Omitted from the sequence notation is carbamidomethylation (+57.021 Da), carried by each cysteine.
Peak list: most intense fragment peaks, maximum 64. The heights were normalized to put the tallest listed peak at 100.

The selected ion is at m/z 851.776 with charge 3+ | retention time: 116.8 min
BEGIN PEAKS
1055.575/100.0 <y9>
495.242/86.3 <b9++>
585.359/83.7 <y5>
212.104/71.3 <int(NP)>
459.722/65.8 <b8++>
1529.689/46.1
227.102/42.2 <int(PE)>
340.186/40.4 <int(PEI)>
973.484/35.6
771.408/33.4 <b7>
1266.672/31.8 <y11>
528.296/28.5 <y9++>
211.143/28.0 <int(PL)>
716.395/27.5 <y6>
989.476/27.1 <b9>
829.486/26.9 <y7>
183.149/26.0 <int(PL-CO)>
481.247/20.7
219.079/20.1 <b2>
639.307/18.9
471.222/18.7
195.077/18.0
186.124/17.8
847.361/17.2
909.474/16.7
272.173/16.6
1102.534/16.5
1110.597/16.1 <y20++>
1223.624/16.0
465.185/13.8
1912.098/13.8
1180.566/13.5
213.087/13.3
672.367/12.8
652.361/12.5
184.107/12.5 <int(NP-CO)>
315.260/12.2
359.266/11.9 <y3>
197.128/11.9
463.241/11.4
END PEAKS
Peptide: M(ox)ADKPLVM(ox)ALANPNPEIMPELVK, probability 99%
PTMs: oxidation on M1 and oxidation on M8 | Formula: C112H189N27O34S3 | Explained intensity: 68% | Backbone bonds with an ion: 11 of 22 | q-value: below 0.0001 | Protein: Fused malic enzyme oxidoreductase phosphotransacetylase (maeB1, Q1LIV8) | Location: 379-401 | Species: Cupriavidus metallidurans | Neutral mass: 2552.306 Da | Order taken from the database: M1-A2, K4-V7, L10-N12, P13-N14, P15-E16, P19-E20, L21-K23

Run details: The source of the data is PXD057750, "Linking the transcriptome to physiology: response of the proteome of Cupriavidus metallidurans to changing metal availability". The sample under study is from Cupriavidus metallidurans CH34. For digestion, trypsin was used. Note that the data were acquired on Orbitrap Exploris 480 with HCD fragmentation.